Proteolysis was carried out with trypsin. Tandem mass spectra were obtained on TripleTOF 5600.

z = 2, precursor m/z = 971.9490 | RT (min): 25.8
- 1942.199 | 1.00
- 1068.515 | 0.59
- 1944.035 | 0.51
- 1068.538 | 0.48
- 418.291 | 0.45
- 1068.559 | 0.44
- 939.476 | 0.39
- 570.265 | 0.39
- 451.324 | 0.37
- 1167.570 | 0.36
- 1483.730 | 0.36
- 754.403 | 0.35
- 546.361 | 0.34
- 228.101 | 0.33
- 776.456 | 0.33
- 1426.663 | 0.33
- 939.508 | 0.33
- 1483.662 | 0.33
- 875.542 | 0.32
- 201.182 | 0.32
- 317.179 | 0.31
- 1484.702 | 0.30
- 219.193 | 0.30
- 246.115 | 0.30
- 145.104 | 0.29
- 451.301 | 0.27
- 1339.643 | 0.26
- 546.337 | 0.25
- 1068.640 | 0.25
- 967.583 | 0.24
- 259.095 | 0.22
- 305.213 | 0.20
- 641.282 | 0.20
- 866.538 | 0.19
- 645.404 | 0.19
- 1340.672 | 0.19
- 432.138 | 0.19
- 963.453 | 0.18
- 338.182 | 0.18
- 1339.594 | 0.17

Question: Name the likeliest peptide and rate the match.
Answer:
1. STGVDGSGDVEANLATMYR (confidence 99%)

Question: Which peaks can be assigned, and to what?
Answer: 338.182 is y2, 570.265 is y4, 754.403 is y6, 939.476 is y8, 1068.515 is y9, 1167.570 is y10, 1339.643 is y12, 1426.663 is y13, 1483.662 is y14, 228.101 is b3-H2O